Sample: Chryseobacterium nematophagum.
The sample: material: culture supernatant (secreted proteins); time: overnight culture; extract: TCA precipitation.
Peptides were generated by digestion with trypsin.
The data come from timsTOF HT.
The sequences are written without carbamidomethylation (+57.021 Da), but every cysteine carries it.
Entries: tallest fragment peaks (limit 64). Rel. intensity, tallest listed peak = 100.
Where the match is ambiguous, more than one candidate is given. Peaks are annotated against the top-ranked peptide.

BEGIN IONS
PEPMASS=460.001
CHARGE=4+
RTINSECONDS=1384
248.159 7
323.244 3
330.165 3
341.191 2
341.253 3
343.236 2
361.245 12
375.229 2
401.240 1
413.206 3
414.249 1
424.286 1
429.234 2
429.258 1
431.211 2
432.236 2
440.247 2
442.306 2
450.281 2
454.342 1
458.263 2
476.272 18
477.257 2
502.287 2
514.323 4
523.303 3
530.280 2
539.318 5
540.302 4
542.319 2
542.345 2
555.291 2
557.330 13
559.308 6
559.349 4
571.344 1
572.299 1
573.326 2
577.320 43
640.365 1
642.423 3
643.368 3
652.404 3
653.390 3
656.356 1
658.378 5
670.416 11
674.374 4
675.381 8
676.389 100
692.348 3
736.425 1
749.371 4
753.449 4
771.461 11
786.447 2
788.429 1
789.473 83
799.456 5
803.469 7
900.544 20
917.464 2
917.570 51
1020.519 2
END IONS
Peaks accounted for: 341.191 y3, 429.234 b8-NH3^2+, 477.257 b4, 555.291 y5, 573.326 b11^2+, 692.348 y6, 749.371 y7, 799.456 b7-H2O, 1020.519 y10
Match: NKPHLNIGTIGHVDHGK (90%)
Chemical formula: C80H129N27O23
Calculated monoisotopic mass: 1835.9755 Da
Explained intensity: 5%
Bond coverage: 6 of 16
From protein: Elongation factor Tu (tuf, A0A3M7TJ53)
Organism: Chryseobacterium nematophagum
Order not shown by the fragments: N1-H4, L5-I7, G8-I10, V13-D14, H15-K17